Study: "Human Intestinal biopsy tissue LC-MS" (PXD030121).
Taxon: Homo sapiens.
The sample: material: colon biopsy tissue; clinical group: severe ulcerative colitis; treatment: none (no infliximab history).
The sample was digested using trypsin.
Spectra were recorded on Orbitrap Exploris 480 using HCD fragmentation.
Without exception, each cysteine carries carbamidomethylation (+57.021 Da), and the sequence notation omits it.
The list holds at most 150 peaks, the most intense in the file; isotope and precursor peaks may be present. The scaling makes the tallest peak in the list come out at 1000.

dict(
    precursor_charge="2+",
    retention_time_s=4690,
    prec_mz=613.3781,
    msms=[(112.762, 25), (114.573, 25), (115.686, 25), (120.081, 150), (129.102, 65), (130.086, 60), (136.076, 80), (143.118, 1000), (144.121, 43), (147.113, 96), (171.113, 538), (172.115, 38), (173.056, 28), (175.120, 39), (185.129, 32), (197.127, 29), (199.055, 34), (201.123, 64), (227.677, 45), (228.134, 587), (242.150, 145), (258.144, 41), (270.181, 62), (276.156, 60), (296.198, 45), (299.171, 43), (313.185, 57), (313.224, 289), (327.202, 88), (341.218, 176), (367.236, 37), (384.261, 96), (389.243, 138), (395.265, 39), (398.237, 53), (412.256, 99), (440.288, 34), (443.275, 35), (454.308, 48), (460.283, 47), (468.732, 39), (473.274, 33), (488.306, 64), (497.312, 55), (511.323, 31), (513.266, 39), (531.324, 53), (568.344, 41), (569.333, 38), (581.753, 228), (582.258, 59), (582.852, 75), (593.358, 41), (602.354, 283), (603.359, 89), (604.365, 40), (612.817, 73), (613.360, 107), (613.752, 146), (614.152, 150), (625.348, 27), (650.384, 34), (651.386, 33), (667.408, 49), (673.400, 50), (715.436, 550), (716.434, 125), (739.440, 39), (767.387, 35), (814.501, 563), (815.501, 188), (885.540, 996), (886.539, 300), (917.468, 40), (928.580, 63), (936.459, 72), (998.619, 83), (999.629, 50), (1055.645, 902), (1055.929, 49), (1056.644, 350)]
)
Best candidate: AVGLAVLNVLEK
ID confidence: high
Chemical formula: C56H100N14O16 | Calculated mass: 1224.7442 Da | Mass error: -2.1 ppm | Explained intensity: 77% | Bond coverage: 10 of 11 | Neutral mass: 1224.742 Da | Peptide ends: one end was not made by the enzyme | Residues the ladder does not order: A1-V2
Peak annotations: 129.102 (y1-H2O), 130.086 (y1-NH3), 143.118 (a2), 144.121 (a2 13C), 147.113 (y1), 171.113 (b2), 172.115 (b2 13C), 185.129 (internal-LA), 228.134 (b3), 242.150 (internal-GLA), 258.144 (y2-H2O), 270.181 (internal-VGL), 276.156 (y2), 313.224 (a4), 327.202 (internal-VLN), 341.218 (b4), 384.261 (a5), 389.243 (y3), 398.237 (internal-AVLN), 412.256 (b5), 440.288 (internal-LNVL), 443.275 (y8++), 488.306 (y4), 511.323 (b6), 602.354 (y5), 603.359 (y5 13C), 604.365 (y5 13C2), 715.436 (y6), 716.434 (y6 13C), 814.501 (y7), 815.501 (y7 13C), 885.540 (y8), 886.539 (y8 13C), 998.619 (y9), 999.629 (y9 13C), 1055.645 (y10), 1056.644 (y10 13C)